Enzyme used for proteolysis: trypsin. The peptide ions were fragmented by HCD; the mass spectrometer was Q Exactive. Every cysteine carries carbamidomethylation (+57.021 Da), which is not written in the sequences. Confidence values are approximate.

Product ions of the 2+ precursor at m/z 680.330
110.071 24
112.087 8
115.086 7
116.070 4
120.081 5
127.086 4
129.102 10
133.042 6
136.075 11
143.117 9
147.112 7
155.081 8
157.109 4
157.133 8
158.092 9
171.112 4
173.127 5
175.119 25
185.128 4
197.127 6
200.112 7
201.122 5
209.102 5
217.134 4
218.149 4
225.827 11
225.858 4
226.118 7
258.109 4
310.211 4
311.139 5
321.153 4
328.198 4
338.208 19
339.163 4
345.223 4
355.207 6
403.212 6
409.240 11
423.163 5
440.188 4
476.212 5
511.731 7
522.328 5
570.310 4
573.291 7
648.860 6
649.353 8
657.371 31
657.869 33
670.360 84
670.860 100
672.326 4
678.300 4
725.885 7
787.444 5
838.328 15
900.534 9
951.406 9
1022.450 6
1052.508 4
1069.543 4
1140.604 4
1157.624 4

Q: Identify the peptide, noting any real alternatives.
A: [Gln->pyro-Glu]-QLIALCCYHAK [99%]

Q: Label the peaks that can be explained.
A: 110.071 (H immonium), 129.102 (y1-H2O), 133.042 (C(cam) immonium), 136.075 (Y immonium), 147.112 (y1), 197.127 (a2), 201.122 (y2-NH3), 218.149 (y2), 310.211 (a3), 338.208 (b3), 355.207 (y3), 409.240 (b4), 476.212 (y7++), 511.731 (y8++), 522.328 (b5), 678.300 (y5), 838.328 (y6), 951.406 (y7), 1022.450 (y8)

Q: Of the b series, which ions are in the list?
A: b3, b4 and b5.

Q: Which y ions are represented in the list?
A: y1, y2, y3, y5, y6, y7 and y8.